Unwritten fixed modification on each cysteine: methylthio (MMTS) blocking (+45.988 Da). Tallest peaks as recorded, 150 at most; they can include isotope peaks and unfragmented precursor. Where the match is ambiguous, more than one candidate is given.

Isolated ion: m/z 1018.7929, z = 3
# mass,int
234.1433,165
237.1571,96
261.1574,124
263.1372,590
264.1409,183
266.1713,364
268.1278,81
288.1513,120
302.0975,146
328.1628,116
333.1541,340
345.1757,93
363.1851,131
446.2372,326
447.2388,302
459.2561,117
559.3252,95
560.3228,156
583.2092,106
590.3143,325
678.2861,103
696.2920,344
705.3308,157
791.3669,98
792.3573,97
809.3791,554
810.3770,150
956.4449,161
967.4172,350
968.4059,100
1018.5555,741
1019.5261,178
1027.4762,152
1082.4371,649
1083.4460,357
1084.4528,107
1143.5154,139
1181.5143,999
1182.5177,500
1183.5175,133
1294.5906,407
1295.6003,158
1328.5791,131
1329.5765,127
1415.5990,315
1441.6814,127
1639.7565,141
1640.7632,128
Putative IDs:
1. ENSHDLIFADGESPTFIVDCLDNLESK	0.99
PTMs: only the fixed ones
Elemental formula: C131H200N32O48S2
Monoisotopic mass: 3053.3634 Da
Precursor error: -2.1 ppm
Matched intensity: 66%
Bonds covered: 16 of 26
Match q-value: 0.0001
Protein's organism: Saccharomyces cerevisiae
Measured neutral mass: 3053.357 Da
Residues the ladder does not order: E1-D5, D10-E12, P14-T15, C20-L21, N23-L24, S26-K27
Assignments:
y10 1181.5143
y9 1082.4371
b7 809.3791
y10 M+1 1182.5177
y11 1294.5906
y9 M+1 1083.4460
y8 967.4172
b6 696.2920
y5 590.3143
b13 1415.5990
y2 234.1433
b8 956.4449
y11 M+1 1295.6003
y6 705.3308
b9 1027.4762
b7 M+1 810.3770
internal-DGE 302.0975
y14 1639.7565
y10 M+2 1183.5175
y3 363.1851
b12 1328.5791
y14 M+1 1640.7632
b12 M+1 1329.5765
y12 1441.6814
internal-IF 261.1574
internal-PTFI 459.2561
y9 M+2 1084.4528
b5 583.2092
b6-18 678.2861
b7-18 791.3669
b7-17 792.3573
y3-18 345.1757

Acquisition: The sample derives from Saccharomyces cerevisiae. Conditions of this sample: material: whole cell lysate, affinity pulldown eluate; medium: YPD; time: mid-exponential phase. Cleaved with trypsin. Acquisition instrument: Q Exactive.